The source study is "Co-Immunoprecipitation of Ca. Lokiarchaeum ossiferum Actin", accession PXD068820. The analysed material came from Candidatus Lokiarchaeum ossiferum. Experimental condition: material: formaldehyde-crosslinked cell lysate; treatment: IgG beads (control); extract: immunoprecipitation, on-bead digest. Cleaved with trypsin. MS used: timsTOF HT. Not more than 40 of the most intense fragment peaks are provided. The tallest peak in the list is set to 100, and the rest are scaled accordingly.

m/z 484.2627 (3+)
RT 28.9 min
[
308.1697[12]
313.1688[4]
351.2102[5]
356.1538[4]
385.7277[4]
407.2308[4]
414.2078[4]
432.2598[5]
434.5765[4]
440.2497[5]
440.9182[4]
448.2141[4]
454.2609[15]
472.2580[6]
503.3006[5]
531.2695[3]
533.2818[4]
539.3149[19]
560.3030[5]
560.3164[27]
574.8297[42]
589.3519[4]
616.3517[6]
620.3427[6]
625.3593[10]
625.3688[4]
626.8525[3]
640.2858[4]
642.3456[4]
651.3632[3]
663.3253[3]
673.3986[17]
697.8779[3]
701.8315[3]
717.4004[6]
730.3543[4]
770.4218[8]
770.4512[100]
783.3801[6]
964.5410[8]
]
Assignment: GGSTAIGHPLGASGIR, near certain
Calculated monoisotopic mass: 1449.7688 Da; Mass error: -1.8 ppm; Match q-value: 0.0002; Protein: 3-ketoacyl-CoA thiolase (NEF87_002423, A0ABY6HRK5); Observed mass: 1449.766 Da; Order not fixed by the main ion series: G1-S3, S13-R16
Annotated peaks:
[
308.1697[12] "none"
313.1688[4] "none"
351.2102[5] "none"
356.1538[4] "b5-H2O"
385.7277[4] "y8(2+)"
407.2308[4] "none"
414.2078[4] "none"
432.2598[5] "y4"
434.5765[4] "none"
440.2497[5] "none"
440.9182[4] "none"
448.2141[4] "none"
454.2609[15] "y9(2+)"
472.2580[6] "none"
503.3006[5] "y5"
531.2695[3] "none"
533.2818[4] "none"
539.3149[19] "y11(2+)"
560.3030[5] "none"
560.3164[27] "y6"
574.8297[42] "y12(2+)"
589.3519[4] "none"
616.3517[6] "y13-H2O(2+)"
620.3427[6] "none"
625.3593[10] "y13(2+)"
625.3688[4] "none"
626.8525[3] "none"
640.2858[4] "none"
642.3456[4] "none"
651.3632[3] "none"
663.3253[3] "b8-H2O"
673.3986[17] "y7"
697.8779[3] "none"
701.8315[3] "none"
717.4004[6] "none"
730.3543[4] "none"
770.4218[8] "none"
770.4512[100] "y8"
783.3801[6] "none"
964.5410[8] "y10"
]